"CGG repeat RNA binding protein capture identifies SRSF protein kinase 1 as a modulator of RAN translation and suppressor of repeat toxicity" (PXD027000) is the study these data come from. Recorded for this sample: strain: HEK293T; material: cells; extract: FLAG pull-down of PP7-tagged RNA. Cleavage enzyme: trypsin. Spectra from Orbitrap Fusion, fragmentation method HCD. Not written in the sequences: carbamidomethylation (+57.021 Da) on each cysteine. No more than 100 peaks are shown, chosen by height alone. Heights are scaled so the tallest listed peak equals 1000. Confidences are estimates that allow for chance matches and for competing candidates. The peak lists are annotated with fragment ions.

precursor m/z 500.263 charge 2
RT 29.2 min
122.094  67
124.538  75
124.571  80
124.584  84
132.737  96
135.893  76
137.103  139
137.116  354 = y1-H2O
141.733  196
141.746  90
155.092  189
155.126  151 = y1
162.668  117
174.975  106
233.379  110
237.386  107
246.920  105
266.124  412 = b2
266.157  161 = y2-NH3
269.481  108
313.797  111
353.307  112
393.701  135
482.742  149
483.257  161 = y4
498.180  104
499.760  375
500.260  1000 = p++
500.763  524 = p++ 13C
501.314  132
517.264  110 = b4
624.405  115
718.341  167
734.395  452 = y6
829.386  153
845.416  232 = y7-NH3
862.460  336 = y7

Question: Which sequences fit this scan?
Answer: HQK(+8)DEAQK(+8) [near certain]

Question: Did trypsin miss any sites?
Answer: Missed sites: 0.